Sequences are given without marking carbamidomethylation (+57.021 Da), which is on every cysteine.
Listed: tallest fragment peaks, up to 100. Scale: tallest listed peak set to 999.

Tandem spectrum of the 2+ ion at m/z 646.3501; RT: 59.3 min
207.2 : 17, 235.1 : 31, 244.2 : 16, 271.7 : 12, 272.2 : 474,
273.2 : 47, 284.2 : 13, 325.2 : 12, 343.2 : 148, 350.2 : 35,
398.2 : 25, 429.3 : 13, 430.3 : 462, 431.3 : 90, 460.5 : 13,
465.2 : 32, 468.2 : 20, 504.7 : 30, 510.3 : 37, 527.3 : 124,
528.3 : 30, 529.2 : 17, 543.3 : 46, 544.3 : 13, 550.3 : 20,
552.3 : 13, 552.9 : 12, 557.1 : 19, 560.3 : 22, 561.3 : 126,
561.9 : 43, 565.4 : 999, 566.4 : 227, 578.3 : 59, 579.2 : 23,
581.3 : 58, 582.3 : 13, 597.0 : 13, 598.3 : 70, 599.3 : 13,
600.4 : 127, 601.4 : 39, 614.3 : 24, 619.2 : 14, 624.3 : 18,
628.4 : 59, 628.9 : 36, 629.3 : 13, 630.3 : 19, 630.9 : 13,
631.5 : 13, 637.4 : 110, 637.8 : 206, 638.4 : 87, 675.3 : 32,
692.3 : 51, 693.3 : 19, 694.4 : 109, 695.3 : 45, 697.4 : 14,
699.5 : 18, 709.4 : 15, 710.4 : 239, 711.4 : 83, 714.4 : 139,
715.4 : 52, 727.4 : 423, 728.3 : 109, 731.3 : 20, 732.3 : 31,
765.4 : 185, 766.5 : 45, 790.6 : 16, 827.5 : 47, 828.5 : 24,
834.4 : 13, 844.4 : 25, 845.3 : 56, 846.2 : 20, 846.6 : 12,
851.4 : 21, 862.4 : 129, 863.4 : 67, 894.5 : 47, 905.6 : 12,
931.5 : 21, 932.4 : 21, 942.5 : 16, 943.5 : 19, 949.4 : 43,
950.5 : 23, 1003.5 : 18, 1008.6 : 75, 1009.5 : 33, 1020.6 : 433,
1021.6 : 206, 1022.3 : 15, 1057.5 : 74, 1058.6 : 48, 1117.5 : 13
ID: AVLNEAEPPVPR
Probability: 0.99
Modifications: none
Molecular formula: C57H94N16O18
Precursor mass error: -5.8 ppm
Bonds covered: 8 of 11
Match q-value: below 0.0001
From protein: Methyltransferase domain-containing protein (AB1Y20_014994, A0AB34K033)
Location: 199-210
Observed mass: 1290.686 Da
Order not fixed by the main ion series: A1-V2, P9-V10, P11-R12
Peak annotations:
m/z 272.2: y2
m/z 398.2: b4
m/z 468.2: y4
m/z 510.3: b5-NH3
m/z 527.3: b5
m/z 528.3: b5 isotope
m/z 561.3: y10 2+
m/z 565.4: y5
m/z 566.4: y5 isotope
m/z 581.3: b6-NH3
m/z 582.3: b6-NH3 isotope
m/z 598.3: b6
m/z 599.3: b6 isotope
m/z 637.4: precursor-H2O 2+
m/z 694.4: y6
m/z 695.3: y6 isotope
m/z 710.4: b7-NH3
m/z 711.4: b7-NH3 isotope
m/z 727.4: b7
m/z 728.3: b7 isotope
m/z 765.4: y7
m/z 766.5: y7 isotope
m/z 894.5: y8
m/z 1008.6: y9
m/z 1009.5: y9 isotope
m/z 1020.6: b10
m/z 1021.6: b10 isotope

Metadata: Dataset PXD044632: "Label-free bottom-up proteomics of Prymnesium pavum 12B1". This sample is of Prymnesium parvum origin. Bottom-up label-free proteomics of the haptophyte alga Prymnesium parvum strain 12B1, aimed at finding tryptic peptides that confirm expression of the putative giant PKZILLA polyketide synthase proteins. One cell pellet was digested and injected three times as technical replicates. Protein digestion was performed with trypsin. Instrument and fragmentation method: Orbitrap Fusion, CID. Low-resolution MS/MS; allow 0.5 m/z on fragment masses.